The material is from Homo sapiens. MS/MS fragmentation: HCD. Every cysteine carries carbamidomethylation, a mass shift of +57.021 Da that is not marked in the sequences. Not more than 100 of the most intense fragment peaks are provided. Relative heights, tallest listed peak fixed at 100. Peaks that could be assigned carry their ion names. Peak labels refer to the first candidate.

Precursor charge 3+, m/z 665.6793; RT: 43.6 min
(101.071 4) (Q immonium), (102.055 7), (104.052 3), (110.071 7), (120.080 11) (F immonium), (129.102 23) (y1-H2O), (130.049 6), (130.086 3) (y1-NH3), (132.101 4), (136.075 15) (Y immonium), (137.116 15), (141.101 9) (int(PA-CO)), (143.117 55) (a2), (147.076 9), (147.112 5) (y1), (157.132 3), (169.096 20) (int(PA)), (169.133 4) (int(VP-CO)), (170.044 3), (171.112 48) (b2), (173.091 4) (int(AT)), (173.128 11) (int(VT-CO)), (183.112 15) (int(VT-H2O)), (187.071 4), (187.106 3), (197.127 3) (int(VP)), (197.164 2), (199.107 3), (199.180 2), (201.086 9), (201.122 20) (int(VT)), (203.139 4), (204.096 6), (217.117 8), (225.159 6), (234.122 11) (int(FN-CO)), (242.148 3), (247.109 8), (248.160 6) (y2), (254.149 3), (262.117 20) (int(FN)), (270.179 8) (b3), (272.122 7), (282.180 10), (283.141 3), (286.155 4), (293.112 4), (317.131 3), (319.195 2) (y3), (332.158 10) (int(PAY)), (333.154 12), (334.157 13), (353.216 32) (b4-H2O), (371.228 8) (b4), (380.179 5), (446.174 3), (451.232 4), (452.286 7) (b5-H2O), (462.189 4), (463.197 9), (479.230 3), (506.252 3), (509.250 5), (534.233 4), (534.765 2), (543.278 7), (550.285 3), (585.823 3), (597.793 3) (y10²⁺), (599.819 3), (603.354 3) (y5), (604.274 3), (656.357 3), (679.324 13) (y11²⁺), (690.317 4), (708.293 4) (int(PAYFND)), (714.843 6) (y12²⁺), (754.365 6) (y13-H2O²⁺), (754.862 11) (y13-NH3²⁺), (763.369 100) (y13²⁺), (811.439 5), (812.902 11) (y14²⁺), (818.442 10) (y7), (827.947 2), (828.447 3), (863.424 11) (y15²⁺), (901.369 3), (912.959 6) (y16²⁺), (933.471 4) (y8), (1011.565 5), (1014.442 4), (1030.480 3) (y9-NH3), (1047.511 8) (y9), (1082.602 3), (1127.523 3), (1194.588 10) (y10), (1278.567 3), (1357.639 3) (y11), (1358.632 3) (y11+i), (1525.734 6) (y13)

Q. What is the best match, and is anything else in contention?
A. AVVTVPAYFNDSQRQATK (confidence 99%)